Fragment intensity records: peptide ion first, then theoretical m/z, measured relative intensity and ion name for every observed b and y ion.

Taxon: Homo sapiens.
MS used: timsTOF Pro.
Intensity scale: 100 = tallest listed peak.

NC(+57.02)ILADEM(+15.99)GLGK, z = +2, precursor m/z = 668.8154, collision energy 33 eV
275.081: 94 "b2"
388.165: 59 "b3"
501.249: 50 "b4"
521.275: 100 "y5"
650.318: 75 "y6"
765.345: 52 "y7"
836.382: 95 "y8"
949.466: 57 "y9"
1062.550: 75 "y10"

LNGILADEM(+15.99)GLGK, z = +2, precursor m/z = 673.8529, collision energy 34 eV
204.134: 91 "y2"
285.156: 73 "b3"
374.240: 47 "y4"
398.240: 66 "b4"
511.324: 84 "b5"
521.275: 100 "y5"
582.361: 39 "b6"
650.318: 17 "y6"
765.345: 56 "y7"
836.382: 54 "y8"
949.466: 57 "y9"
1119.571: 59 "y11"
1233.614: 57 "y12"

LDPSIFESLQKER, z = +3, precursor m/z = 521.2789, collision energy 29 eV
229.118: 44 "b2"
304.162: 47 "y2"
380.719: 60 "y6++"
432.257: 72 "y3"
445.241: 100 "y7++"
518.775: 44 "y8++"
560.315: 74 "y4"
575.317: 48 "y9++"
618.833: 77 "y10++"
667.359: 97 "y11++"
673.399: 57 "y5"
724.873: 40 "y12++"
760.431: 56 "y6"
889.474: 72 "y7"
1036.542: 25 "y8"
1149.626: 15 "y9"
1236.658: 35 "y10"

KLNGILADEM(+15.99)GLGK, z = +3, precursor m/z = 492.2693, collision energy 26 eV
317.218: 57 "y3"
356.229: 65 "b3"
374.240: 46 "y4"
413.245: 45 "b8++"
413.251: 60 "b4"
418.695: 100 "y8++"
475.237: 17 "y9++"
521.275: 27 "y5"
526.335: 69 "b5"
639.419: 91 "b6"
650.318: 76 "y6"
710.456: 8 "b7"
765.345: 81 "y7"
825.483: 15 "b8"
836.382: 38 "y8"
949.466: 59 "y9"
954.525: 60 "b9"
1158.582: 20 "b11"

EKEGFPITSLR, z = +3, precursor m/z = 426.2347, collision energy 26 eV
288.203: 45 "y2"
375.235: 51 "y3"
444.209: 65 "b4"
476.283: 80 "y4"
589.367: 100 "y5"
591.277: 41 "b5"
686.420: 67 "y6"
801.414: 66 "b7"

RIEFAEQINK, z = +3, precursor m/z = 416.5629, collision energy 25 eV
261.156: 30 "y2"
270.192: 27 "b2"
374.240: 36 "y3"
399.235: 60 "b3"
502.298: 33 "y4"
546.290: 38 "y9++"
546.303: 53 "b4"
617.341: 100 "b5"
631.341: 24 "y5"
702.378: 9 "y6"
746.383: 25 "b6"
874.442: 27 "b7"

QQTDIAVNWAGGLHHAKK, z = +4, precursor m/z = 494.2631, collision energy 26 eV
473.199: 59 "b4"
552.807: 100 "y10++"
586.283: 30 "b5"
657.320: 77 "b6"
847.490: 61 "y8"
918.527: 71 "y9"

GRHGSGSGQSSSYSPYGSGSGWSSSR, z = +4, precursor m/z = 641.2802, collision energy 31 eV
436.215: 95 "y4"
622.294: 100 "y5"
696.317: 13 "b8"
766.348: 60 "y7"
823.369: 81 "y8"
824.376: 72 "b9"
967.423: 27 "y10"
970.910: 62 "b21++"

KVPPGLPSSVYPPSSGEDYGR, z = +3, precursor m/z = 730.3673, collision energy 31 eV
395.204: 26 "y3"
479.298: 27 "b5"
481.787: 20 "b10++"
484.209: 28 "y9++"
510.231: 19 "y4"
532.736: 100 "y10++"
563.319: 34 "b11++"
592.382: 14 "b6"
611.845: 26 "b12++"
614.267: 39 "y11++"
639.273: 27 "y5"
689.434: 21 "b7"
696.295: 14 "y6"
776.466: 33 "b8"
783.327: 10 "y7"
863.499: 35 "b9"
870.359: 35 "y8"
962.567: 33 "b10"
967.412: 20 "y9"
981.466: 27 "y19++"
1064.464: 26 "y10"
1125.630: 31 "b11"

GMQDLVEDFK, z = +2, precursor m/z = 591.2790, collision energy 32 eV
294.181: 44 "y2"
409.208: 44 "y3"
432.155: 12 "b4"
538.251: 100 "y4"
545.239: 26 "b5"
637.319: 74 "y5"
750.403: 53 "y6"
865.430: 21 "y7"
993.489: 46 "y8"